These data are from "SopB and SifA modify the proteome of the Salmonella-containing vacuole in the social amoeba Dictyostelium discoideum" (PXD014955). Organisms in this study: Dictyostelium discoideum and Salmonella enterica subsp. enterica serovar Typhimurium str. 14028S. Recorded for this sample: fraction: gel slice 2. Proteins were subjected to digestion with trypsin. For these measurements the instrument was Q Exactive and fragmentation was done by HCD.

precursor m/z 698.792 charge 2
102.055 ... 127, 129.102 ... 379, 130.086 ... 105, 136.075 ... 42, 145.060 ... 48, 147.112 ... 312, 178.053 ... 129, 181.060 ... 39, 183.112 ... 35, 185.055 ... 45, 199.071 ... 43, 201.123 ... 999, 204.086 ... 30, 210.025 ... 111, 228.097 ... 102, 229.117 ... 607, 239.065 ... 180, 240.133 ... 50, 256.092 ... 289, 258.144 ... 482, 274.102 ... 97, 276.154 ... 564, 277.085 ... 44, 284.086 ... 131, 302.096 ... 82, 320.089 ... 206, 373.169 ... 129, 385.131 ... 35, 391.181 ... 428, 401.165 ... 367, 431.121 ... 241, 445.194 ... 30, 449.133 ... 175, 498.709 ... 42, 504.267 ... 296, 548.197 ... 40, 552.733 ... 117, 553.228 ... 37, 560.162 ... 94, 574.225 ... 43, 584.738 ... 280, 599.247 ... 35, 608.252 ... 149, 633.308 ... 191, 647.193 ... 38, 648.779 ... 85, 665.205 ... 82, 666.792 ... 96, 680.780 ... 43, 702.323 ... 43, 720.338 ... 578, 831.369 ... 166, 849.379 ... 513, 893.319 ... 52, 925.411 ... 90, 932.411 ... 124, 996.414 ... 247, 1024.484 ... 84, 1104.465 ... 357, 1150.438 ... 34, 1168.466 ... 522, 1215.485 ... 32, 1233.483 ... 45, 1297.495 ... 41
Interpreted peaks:
147.112 → y1
276.154 → y2
391.181 → y3
504.267 → y4
633.308 → y5
720.338 → y6
849.379 → y7
996.414 → y8
498.709 → y8++
1168.466 → y9
584.738 → y9++
1297.495 → y10
229.117 → b2
401.165 → b3
548.197 → b4
893.319 → b7
129.102 → y1-H2O
130.086 → y1-NH3
258.144 → y2-H2O
702.323 → y6-H2O
831.369 → y7-H2O
932.411 → y8-CH4SO
1104.465 → y9-CH4SO
552.733 → y9-CH4SO++
201.123 → a2
373.169 → a3
666.792 → precursor-CH4SO++
274.102 → int(ED[+57.0215]-CO)
277.085 → int(M[+15.9949]E)
284.086 → int(ED[+57.0215]-H2O)
302.096 → int(ED[+57.0215])
320.089 → int(D[+57.0215]M[+15.9949])
431.121 → int(ED[+57.0215]M[+15.9949]-H2O)
445.194 → int(SELD)
449.133 → int(ED[+57.0215]M[+15.9949])
102.055 → E immonium
Matches:
1. VED[+57.0215]M[+15.9949]ESELDEK [strong, 90%]
Monoisotopic mass: 1395.5712 Da
Intensity explained: 82%